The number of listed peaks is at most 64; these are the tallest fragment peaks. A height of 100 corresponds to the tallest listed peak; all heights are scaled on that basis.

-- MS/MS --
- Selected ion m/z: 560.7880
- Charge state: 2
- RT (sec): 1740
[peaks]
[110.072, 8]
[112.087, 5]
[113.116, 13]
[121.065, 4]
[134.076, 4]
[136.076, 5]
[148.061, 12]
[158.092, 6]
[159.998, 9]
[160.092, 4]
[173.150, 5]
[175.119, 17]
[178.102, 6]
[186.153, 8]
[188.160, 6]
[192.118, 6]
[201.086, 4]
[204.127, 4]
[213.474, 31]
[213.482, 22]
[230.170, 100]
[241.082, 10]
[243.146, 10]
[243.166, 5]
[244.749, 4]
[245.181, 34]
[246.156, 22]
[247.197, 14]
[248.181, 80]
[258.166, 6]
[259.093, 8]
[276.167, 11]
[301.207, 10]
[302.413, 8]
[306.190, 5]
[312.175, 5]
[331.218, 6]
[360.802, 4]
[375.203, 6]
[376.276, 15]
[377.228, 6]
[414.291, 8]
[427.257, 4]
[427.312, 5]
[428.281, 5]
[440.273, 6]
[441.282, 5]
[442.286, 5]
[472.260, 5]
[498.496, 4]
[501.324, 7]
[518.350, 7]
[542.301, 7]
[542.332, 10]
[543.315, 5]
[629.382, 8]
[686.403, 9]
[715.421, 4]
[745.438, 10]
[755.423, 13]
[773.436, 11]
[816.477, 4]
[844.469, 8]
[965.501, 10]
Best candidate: (+229.16)-ALSQGSAEE
P(correct): 0.90
Mods: a TMT 6/10/11-plex tag on the N-terminus | Share of listed intensity explained: 29% | Protein: Phage tail assembly protein (Synpcc7942_0749, Q31Q88) | Location: 88-96 | Observed mass: 1119.561 Da
Fragment ions: 148.061 y1+ | 230.170 intact tag | 259.093 y2-H2O+ | 301.207 b1+ | 414.291 b2+ | 501.324 b3+ | 629.382 b4+ | 686.403 b5+ | 745.438 a6+ | 755.423 b6-H2O+ | 773.436 b6+ | 816.477 a7+ | 844.469 b7+

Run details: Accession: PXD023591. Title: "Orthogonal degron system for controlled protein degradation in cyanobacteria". Origin (species): Synechococcus elongatus PCC 7942 = FACHB-805. Recorded for this sample: strain: PCC 7942; method: TMT labelling, nanoLC-MS/MS Q Exactive HF-X, HCD DDA; mixed conditions: uninduced, 2 h induced, 4 h induced degron system (3 replicates each). Digestion: trypsin.